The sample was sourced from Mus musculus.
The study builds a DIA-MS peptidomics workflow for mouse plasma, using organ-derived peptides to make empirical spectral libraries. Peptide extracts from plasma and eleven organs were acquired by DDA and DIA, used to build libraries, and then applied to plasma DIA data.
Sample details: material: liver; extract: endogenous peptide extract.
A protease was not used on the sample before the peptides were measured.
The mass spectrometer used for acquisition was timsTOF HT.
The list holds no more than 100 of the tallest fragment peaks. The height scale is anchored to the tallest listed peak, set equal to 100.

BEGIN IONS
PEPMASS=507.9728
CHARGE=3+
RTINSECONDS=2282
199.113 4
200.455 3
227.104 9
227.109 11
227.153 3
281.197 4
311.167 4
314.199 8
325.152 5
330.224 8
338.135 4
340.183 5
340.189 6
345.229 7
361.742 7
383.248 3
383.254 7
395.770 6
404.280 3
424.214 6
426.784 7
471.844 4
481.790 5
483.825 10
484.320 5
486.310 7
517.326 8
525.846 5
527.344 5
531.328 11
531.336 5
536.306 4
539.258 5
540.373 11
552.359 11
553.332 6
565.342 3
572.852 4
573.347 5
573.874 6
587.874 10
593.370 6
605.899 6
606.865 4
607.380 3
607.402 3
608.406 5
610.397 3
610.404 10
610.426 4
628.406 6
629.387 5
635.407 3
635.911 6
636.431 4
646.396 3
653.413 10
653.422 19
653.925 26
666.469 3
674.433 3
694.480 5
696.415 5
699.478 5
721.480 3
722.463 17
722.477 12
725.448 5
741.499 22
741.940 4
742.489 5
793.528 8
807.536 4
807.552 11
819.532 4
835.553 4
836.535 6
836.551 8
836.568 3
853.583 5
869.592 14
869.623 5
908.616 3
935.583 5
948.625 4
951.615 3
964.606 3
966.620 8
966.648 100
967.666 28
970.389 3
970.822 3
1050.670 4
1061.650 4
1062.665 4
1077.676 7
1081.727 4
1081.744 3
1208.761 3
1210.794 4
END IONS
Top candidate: SEPEIPKGIRAVLL
Reliability: 0.90
Modifications: none; Formula: C69H120N18O20; Monoisotopic mass: 1520.8926 Da; Mass error: +2.6 ppm; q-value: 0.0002; Protein match: Adenylate kinase 2, mitochondrial (Ak2, Q9WTP6); Species: Mus musculus; Neutral mass: 1520.897 Da; Residues whose order the peaks leave open: S1-E2, G8-L14
Annotated peaks: 966.648 = y9 | 741.499 = y7 | 869.592 = y8 | 540.373 = y10++ | 552.359 = int. PKGIR | 483.825 = y9++ | 653.413 = y12++ | 426.784 = y8-NH3++ | 340.189 = int. PEI | 1208.761 = y11